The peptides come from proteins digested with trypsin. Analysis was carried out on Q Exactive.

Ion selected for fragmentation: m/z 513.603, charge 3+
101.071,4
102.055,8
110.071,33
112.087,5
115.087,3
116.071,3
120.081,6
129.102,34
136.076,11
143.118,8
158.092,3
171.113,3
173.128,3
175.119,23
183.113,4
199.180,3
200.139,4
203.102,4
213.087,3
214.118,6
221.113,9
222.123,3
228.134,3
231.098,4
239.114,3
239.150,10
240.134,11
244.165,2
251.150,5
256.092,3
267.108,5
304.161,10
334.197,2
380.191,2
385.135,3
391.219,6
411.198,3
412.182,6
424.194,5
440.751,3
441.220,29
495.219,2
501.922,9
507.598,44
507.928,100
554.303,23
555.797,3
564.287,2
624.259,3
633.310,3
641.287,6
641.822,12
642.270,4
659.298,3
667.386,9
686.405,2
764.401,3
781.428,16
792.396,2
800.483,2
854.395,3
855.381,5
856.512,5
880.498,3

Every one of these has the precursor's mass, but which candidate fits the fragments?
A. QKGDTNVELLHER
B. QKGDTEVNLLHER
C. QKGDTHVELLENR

B, namely QKGDTEVNLLHER.

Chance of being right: 99%
Assigned peaks: a1 at 101.071 | imm. E at 102.055 | imm. H at 110.071 | imm. R-17 at 112.087 | b2-18(2+) at 120.081 | y1-17 at 158.092 | y1 at 175.119 | int. NL-28 at 200.139 | int. TE-28 at 203.102 | int. TE-18 at 213.087 | int. VN at 214.118 | y3(2+) at 221.113 | int. NL at 228.134 | int. TE at 231.098 | int. HE-28 at 239.114 | b2-18 at 239.150 | b2-17 at 240.134 | int. LH at 251.150 | int. HE at 267.108 | y2 at 304.161 | y5(2+) at 334.197 | int. LHE at 380.191 | y6(2+) at 391.219 | b4-18 at 411.198 | b4-17 at 412.182 | y3-17 at 424.194 | y7(2+) at 440.751 | y3 at 441.220 | precursor-18(3+) at 507.598 | precursor-17(3+) at 507.928 | y4 at 554.303 | y9(2+) at 555.797 | y11-17(2+) at 633.310 | b6-18 at 641.287 | y11(2+) at 641.822 | b6-17 at 642.270 | b6 at 659.298 | y5 at 667.386 | y6-17 at 764.401 | y6 at 781.428 | b8-18 at 854.395 | b8-17 at 855.381 | y7 at 880.498